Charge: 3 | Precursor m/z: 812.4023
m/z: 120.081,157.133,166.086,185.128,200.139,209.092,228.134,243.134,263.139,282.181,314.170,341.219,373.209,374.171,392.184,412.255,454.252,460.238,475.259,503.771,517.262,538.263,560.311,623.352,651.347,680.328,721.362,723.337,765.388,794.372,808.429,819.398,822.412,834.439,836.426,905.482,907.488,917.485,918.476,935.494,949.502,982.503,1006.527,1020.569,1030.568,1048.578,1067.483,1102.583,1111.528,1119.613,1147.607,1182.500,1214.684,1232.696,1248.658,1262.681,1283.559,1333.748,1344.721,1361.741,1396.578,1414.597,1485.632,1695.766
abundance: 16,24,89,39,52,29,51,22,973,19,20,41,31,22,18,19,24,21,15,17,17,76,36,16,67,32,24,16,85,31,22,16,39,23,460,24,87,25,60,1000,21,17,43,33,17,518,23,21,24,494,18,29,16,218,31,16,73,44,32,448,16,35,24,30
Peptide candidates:
1) NLIAVGATPLAMTDC(cam)LNYGSPEK: good, 90%
Modified residues: carbamidomethylation on C15
Elemental formula: C105H171N27O35S2
Calculated monoisotopic mass: 2434.1872 Da
Error: -0.9 ppm
Intensity explained: 9%
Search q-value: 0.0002
Species: Staphylococcus aureus
Identified fragments:
200.139 → a2
228.134 → b2
341.219 → b3
373.209 → y3
412.255 → b4
460.238 → y4
517.262 → y5
680.328 → y6
794.372 → y7
1067.483 → y9
1182.500 → y10
1283.559 → y11
1396.578 → y12-H2O
1414.597 → y12
1485.632 → y13
1695.766 → y15

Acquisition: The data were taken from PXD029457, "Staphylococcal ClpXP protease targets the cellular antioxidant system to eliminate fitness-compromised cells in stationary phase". Sample origin: Staphylococcus aureus. The digesting enzyme was trypsin. Measured on Orbitrap Fusion Lumos.